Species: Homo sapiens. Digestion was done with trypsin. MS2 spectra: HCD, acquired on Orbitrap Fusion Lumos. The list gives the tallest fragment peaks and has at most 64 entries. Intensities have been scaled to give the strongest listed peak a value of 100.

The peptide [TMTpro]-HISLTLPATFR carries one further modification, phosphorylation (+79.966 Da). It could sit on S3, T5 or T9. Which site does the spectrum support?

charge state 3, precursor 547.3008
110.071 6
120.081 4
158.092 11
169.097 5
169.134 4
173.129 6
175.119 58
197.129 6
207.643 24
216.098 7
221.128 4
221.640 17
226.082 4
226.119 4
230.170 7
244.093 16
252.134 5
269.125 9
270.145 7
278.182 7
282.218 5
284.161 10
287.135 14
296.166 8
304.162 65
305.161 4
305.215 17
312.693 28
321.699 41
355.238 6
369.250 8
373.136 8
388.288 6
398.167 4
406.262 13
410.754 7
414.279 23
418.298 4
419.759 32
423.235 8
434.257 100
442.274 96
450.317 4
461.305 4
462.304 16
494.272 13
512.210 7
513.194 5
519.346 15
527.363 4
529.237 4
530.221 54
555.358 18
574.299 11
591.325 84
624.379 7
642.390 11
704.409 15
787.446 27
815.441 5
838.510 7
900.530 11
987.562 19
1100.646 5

Answer: T5 ([TMTpro]-HISLT[Phospho]LPATFR). T5 fits b3(2+) at 321.699 and b3 at 642.390; the alternative, S3, fails to. Modification at T5 explains y4 at 494.272, y5 at 591.325 and y6 at 704.409; modification at T9 does not.

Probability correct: 99%
Peaks accounted for: b1 (442.274) | y5 (591.325) | y1 (175.119) | b3(2+) (321.699) | b5-H3PO4(2+) (419.759) | b3-H2O(2+) (312.693) | y7-H3PO4 (787.446) | a1 (414.279) | y9-H3PO4 (987.562) | b2 (555.358) | b1(2+) (221.640) | intact tag (305.215) | y6 (704.409) | y4 (494.272) | y1-NH3 (158.092) | b3 (642.390) | y8-H3PO4 (900.530) | y5-NH3 (574.299) | y3 (423.235) | y5(2+) (296.166) | int PAT (270.145) | b2(2+) (278.182) | b3-H2O (624.379) | b5-H3PO4 (838.510) | immonium H (110.071) | int PAT-H2O (252.134) | y10-H3PO4 (1100.646) | int PA (169.097) | y2-NH3 (305.161) | a2 (527.363) | immonium F (120.081)